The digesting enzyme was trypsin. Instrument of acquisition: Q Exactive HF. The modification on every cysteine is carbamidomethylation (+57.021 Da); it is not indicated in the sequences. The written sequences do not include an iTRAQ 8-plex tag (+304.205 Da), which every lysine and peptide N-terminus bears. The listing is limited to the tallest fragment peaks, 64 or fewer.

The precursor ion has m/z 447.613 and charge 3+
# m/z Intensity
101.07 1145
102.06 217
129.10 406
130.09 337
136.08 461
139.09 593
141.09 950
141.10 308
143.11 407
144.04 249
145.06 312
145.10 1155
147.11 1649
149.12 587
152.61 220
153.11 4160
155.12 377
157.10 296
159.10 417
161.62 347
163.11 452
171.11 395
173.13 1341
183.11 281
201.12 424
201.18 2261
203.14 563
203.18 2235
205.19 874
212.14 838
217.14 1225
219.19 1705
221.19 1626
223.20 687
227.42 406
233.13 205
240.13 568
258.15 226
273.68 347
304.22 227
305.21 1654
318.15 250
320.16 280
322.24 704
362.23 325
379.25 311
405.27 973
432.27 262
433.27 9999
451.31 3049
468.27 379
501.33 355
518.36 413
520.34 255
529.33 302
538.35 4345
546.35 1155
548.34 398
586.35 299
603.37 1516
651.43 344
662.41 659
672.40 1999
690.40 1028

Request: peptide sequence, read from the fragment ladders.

Precursor neutral mass is 1339.817 Da (m/z 447.613, charge state 3+).

The y series is read from the C-terminus and starts from water plus a proton (19.018):
y1 451.31: +432.29 = K(+304.21)
y2 538.35: +87.04 = S
y3 651.43: +113.08 = L/I
Gap between the last y ion and the whole peptide (MH+): 689.39 = a gap of unknown composition

b ladder, read from the N-terminal end, beginning with a proton (1.007):
b1 433.27: +432.26 = Q with the terminal +304.21
b2 546.35: +113.08 = L/I
b3 603.37: +57.02 = G
b4 690.40: +87.03 = S
Difference between MH+ less water and the last b ion: 632.41 = a gap of unknown composition

The match is QLGSLSK (calculated mass 1339.828 Da). The mass differences alone cannot distinguish L from I.

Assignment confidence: confident
Annotation:
101.07: Q immonium
145.06: internal GS
171.11: internal LG
173.13: internal SL-CO
201.12: internal SL
305.21: tag ion
405.27: a_1
433.27: b_1
451.31: y_1
518.36: a_2
520.34: y_2-H2O
529.33: b_2-NH3
538.35: y_2
546.35: b_2
586.35: b_3-NH3
603.37: b_3
651.43: y_3
662.41: a_4
672.40: b_4-H2O
690.40: b_4